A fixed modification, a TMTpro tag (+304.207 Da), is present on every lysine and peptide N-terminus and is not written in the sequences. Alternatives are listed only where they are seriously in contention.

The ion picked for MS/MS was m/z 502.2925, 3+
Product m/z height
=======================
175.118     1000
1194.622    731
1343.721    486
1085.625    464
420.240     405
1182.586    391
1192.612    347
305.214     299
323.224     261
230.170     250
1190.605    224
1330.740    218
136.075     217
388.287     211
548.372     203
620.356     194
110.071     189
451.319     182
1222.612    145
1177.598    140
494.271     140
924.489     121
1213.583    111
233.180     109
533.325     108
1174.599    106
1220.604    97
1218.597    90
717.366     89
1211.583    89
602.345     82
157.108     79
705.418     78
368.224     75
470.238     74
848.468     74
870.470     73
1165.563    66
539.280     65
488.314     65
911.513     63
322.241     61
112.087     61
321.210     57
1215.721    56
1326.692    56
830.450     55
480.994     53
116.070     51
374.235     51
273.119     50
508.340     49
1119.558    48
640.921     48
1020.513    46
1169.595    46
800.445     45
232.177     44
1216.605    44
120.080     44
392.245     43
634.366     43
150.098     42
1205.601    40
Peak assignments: 175.118 is y1, 1085.625 is y6, 420.240 is b1, 533.325 is b2, 620.356 is b3, 1215.721 is b5, 1330.740 is b6, 157.108 is y1-H2O, 273.119 is y2-NH3, 705.418 is y3-NH3, 602.345 is b3-H2O, 392.245 is a1, 112.087 is imm. R-NH3, 136.075 is imm. Y, 305.214 is intact tag
Proposed peptide: DLSYKDR (confidence 0.95)
Molecular formula: C54[13C]14H111N13[15N]4O20; Monoisotopic mass: 1503.8542 Da; Explained intensity: 35%; Bonds covered: 5 of 6; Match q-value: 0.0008

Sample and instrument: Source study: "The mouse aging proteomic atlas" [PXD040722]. The material is from Mus musculus. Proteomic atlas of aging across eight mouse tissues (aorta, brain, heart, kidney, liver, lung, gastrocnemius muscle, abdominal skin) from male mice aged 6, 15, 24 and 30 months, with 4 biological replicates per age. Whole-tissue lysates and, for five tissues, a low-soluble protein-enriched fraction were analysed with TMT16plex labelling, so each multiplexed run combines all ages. Sample details: strain: C57BL/6J; genotype: wild type; mixed in run: ages 6, 15, 24 and 30 months. Peptides were generated by digestion with trypsin. The data come from Orbitrap Fusion Lumos.